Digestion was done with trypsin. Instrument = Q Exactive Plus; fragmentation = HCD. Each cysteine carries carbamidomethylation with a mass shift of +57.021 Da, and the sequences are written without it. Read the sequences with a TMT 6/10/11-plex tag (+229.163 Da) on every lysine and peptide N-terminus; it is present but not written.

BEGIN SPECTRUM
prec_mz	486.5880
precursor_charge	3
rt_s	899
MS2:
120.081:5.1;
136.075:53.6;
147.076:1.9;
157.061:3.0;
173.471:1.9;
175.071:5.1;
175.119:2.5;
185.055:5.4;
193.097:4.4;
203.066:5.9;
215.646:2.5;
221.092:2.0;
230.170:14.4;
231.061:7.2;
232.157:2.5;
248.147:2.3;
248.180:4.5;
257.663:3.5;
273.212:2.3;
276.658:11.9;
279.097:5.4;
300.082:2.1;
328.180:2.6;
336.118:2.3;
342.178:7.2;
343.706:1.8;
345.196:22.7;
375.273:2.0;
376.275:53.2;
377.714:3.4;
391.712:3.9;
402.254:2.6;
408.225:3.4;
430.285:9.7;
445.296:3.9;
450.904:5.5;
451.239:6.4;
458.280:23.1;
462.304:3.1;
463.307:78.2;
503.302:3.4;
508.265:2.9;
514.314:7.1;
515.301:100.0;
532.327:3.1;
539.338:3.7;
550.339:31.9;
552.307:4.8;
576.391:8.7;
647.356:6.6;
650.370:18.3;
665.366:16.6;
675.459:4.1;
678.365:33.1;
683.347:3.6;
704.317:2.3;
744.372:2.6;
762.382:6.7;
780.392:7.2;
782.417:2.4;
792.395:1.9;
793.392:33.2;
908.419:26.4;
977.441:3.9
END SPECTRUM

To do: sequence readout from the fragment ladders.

Converting the precursor at m/z 486.5880 (3+) to neutral mass gives 1456.742 Da.

y ladder, read from the C-terminal end, beginning with water plus a proton (19.018):
y1 376.275: +357.257 = K(+229.16)
y2 463.307: +87.032 = S
y3 550.339: +87.032 = S
y4 665.366: +115.027 = D
y5 780.392: +115.026 = D
From: last y ion; to: whole peptide (MH+); difference: 677.36 = an unassigned stretch

The b series is read from the N-terminus and starts from a proton (1.007):
b1 345.196: +344.189 = D with the terminal +229.16
b2 458.280: +113.084 = L/I
b3 515.301: +57.021 = G
b4 678.365: +163.064 = Y
b5 793.392: +115.027 = D
b6 908.419: +115.027 = D
What remains between the final b ion and the whole peptide (MH+, less water)? 531.32 = an unassigned stretch

The matching sequence is DIGYDDSSK, which has a calculated mass of 1456.745 Da. The mass differences alone cannot distinguish L from I.

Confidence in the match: confident
Ion assignments: {"b3": 515.301, "y2": 463.307, "immonium Y": 136.075, "y1": 376.275, "b5": 793.392, "b4": 678.365, "y3": 550.339, "b6": 908.419, "b2": 458.280, "b1": 345.196, "a4": 650.370, "y4": 665.366, "tag ion": 230.170, "a2": 430.285, "DD internal": 231.061, "y5": 780.392, "y5-H2O": 762.382, "y4-H2O": 647.356, "DS internal": 203.066, "YD internal": 279.097, "DS-H2O internal": 185.055, "SS internal": 175.071, "GY-CO internal": 193.097, "y2-H2O": 445.296, "b7-H2O": 977.441, "y3-H2O": 532.327, "SS-H2O internal": 157.061, "y2(2+)": 232.157, "GYD internal": 336.118, "GY internal": 221.092, "SS-CO internal": 147.076}